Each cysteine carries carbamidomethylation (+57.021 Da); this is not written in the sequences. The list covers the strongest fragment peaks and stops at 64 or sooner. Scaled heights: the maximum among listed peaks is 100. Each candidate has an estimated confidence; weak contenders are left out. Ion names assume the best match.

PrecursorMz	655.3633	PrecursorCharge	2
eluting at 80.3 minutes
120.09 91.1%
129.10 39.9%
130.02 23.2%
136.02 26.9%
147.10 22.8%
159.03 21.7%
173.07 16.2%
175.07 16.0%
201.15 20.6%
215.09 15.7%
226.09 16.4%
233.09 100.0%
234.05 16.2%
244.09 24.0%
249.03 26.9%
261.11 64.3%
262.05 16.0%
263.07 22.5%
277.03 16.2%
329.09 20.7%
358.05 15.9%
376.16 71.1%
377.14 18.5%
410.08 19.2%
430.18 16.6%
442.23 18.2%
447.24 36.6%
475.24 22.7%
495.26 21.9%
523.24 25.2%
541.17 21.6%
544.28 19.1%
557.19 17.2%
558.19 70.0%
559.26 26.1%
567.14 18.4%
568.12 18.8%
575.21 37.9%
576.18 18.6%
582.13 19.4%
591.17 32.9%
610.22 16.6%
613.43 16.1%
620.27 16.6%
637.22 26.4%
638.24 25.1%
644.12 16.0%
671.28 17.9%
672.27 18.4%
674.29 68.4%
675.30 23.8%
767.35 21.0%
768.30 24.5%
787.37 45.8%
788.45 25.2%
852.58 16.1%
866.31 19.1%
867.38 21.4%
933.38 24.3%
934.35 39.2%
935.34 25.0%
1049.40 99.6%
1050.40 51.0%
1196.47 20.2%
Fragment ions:
* 120.09 = F immonium
* 129.10 = y_1-18
* 147.10 = y_1
* 233.09 = a_2
* 244.09 = y_2-17 or b_2-17
* 261.11 = y_2 or b_2
* 358.05 = b_3-18
* 376.16 = b_3
* 377.14 = b_3 isotope
* 430.18 = y_4-17
* 447.24 = y_4
* 495.26 = a_4
* 523.24 = b_4
* 557.19 = y_5-18
* 575.21 = y_5
* 576.18 = y_5 isotope
* 674.29 = y_6
* 675.30 = y_6 isotope
* 787.37 = y_7
* 788.45 = y_7 isotope
* 933.38 = b_8-17
* 934.35 = y_8
* 935.34 = y_8 isotope
* 1049.40 = y_9
* 1050.40 = y_9 isotope
* 1196.47 = y_10
ID: LFDFLVQSVNK
Assignment confidence: firm
Monoisotopic mass: 1308.7078 Da; Matched intensity: 56%; Bonds covered: 8 of 10; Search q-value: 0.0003; Observed mass: 1308.712 Da; Stretches of unproven order: S8-N10

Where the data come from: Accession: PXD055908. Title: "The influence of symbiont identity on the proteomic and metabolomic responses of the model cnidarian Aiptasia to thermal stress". Species of origin: Exaiptasia diaphana. Sample conditions: material: host tissue fraction (symbionts removed). Proteins were proteolysed with trypsin. Which instrument and fragmentation? Orbitrap Fusion Lumos and HCD. The fragment scans are low resolution (about ±0.5 m/z).